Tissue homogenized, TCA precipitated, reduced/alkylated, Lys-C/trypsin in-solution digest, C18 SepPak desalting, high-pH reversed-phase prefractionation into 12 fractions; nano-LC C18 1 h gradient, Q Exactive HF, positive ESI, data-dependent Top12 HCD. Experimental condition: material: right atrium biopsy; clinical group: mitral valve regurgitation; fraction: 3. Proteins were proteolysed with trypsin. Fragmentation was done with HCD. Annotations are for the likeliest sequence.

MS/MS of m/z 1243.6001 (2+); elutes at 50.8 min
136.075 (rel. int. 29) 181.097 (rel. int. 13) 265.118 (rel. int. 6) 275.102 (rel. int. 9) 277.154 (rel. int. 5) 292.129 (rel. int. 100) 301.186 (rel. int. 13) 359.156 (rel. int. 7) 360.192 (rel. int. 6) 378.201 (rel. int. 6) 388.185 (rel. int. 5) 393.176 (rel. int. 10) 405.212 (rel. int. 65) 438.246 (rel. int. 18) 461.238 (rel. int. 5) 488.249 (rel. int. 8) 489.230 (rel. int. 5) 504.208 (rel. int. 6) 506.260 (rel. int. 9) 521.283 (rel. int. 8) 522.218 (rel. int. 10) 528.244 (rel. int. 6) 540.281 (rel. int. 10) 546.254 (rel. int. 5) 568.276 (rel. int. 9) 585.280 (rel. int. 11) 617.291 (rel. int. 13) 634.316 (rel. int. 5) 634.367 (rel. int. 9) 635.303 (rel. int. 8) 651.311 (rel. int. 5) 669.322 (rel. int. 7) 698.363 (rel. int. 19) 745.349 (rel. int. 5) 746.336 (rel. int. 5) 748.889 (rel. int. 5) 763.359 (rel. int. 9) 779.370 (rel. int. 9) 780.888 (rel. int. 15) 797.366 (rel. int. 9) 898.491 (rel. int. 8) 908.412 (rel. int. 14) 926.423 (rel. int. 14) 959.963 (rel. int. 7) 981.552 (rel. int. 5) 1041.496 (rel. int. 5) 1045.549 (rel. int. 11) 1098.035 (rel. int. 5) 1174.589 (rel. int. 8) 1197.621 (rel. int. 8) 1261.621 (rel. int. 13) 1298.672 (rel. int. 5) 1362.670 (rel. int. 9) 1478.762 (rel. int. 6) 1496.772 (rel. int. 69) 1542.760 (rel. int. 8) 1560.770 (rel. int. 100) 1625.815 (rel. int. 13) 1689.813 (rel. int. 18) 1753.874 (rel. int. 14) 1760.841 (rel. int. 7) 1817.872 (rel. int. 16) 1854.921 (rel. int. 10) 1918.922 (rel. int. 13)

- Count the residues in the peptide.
  Peptide length = 22 residues.

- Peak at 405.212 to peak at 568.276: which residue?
  Delta = 163.064; match: tyrosine (Y) (residue mass 163.063).

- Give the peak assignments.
  y3 (301.186), y4 (438.246), y5 (585.280), y6 (698.363), y9 (1045.549), y10 (1174.589), y11 (1261.621), y12 (1362.670), y14 (1560.770), y14^2 (780.888), y15 (1689.813), y16 (1760.841), y17 (1817.872), y18 (1918.922), y18^2 (959.963), y19^2 (1041.496), y20^2 (1098.035), b2 (292.129), b3 (405.212), b4 (568.276), b5 (669.322), b8 (926.423), y5-CH4SO (521.283), y6-CH4SO (634.367), y9-CH4SO (981.552), y11-CH4SO (1197.621), y12-CH4SO (1298.672), y14-CH4SO (1496.772), y14-H2O (1542.760), y14-CH4SO^2 (748.889), y15-CH4SO (1625.815), y17-CH4SO (1753.874), y18-CH4SO (1854.921), b2-NH3 (275.102), b3-NH3 (388.185), b5-H2O (651.311), b7-H2O (779.370), b8-H2O (908.412), a4 (540.281), int YT (265.118), int LY (277.154), int TGAE (359.156), int VLM(ox) (360.192), int LYT (378.201), int YTGA (393.176), int QLYT (506.260), imm Y (136.075)

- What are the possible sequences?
  YQLYTGAEPTTSEFTVLM(ox)HGPK (firm)